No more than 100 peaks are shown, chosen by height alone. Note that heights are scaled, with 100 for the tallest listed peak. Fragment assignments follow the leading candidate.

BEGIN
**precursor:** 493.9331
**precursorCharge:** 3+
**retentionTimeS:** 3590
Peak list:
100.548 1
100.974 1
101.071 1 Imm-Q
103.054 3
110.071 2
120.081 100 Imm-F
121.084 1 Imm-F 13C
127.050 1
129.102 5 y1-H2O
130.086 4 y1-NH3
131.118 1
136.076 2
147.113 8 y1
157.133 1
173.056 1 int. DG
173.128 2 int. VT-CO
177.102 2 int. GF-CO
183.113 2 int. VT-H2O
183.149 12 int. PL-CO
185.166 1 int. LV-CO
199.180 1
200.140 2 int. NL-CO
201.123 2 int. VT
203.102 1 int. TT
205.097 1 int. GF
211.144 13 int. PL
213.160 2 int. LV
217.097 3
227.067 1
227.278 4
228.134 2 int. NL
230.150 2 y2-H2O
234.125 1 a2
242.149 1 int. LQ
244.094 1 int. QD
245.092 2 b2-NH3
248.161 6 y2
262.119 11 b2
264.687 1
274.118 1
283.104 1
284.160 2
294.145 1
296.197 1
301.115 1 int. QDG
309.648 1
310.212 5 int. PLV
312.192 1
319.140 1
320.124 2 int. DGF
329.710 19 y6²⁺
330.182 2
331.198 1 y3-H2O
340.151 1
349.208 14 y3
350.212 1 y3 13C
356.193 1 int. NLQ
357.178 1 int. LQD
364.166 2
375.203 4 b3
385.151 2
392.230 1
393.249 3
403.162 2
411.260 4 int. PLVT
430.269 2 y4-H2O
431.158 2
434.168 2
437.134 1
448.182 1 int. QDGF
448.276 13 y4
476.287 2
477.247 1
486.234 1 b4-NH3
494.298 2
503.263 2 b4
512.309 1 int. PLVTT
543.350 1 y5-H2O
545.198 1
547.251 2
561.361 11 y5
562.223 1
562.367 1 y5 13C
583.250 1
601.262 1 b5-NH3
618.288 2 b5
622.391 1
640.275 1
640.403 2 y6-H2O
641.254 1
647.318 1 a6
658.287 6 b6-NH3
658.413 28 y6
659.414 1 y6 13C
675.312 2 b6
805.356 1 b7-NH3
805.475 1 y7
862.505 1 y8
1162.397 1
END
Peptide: FNLQDGFPLVTTK [0.99]
Modified residues: none
Monoisotopic mass: 1478.7769 Da
Bonds covered: 11 of 12
Order not fixed by the main ion series: F1-N2

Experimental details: The digest was prepared with trypsin. How were the ions fragmented? By HCD.